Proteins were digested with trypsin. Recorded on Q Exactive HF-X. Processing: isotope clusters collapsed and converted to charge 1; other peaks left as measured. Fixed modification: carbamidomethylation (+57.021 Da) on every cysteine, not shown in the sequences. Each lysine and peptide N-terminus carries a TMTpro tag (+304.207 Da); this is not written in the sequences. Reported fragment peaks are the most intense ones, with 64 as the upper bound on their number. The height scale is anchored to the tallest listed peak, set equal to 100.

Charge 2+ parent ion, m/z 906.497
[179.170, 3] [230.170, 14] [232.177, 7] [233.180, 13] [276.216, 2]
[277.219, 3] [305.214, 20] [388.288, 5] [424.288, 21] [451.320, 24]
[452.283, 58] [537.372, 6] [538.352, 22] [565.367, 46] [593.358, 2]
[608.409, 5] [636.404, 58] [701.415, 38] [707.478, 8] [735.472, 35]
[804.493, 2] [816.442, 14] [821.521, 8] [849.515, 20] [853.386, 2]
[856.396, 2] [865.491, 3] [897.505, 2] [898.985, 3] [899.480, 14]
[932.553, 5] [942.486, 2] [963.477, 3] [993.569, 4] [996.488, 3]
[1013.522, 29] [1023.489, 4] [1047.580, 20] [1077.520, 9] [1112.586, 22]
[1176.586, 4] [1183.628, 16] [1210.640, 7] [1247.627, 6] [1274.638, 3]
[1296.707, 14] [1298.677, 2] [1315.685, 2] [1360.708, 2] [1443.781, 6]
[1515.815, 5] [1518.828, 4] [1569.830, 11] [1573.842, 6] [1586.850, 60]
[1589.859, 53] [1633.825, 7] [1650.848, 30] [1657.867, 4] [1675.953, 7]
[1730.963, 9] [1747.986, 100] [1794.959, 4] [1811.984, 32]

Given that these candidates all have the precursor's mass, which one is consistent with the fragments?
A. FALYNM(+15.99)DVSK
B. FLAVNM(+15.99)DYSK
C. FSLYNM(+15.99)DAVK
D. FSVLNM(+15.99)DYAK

Candidate B: FLAVNM(+15.99)DYSK.

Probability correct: 0.99
Matched peaks:
- y(1)+, 451.320
- y(2)+, 538.352
- y(3)+, 701.415
- y(4)+, 816.442
- y(5)+, 963.477
- y(6)+, 1077.520
- y(7)+, 1176.586
- y(8)+, 1247.627
- y(9)+, 1360.708
- b(1)+, 452.283
- b(2)+, 565.367
- b(3)+, 636.404
- b(4)+, 735.472
- b(5)+, 849.515
- b(8)+, 1274.638
- y(5)-CH4SO+, 899.480
- y(6)-CH4SO+, 1013.522
- y(7)-CH4SO+, 1112.586
- y(8)-CH4SO+, 1183.628
- y(9)-CH4SO+, 1296.707
- b(6)-CH4SO+, 932.553
- b(7)-CH4SO+, 1047.580
- b(8)-CH4SO+, 1210.640
- a(1)+, 424.288
- a(2)+, 537.372
- a(3)+, 608.409
- a(4)+, 707.478
- a(5)+, 821.521
- precursor+, 1811.984
- tag ion, 305.214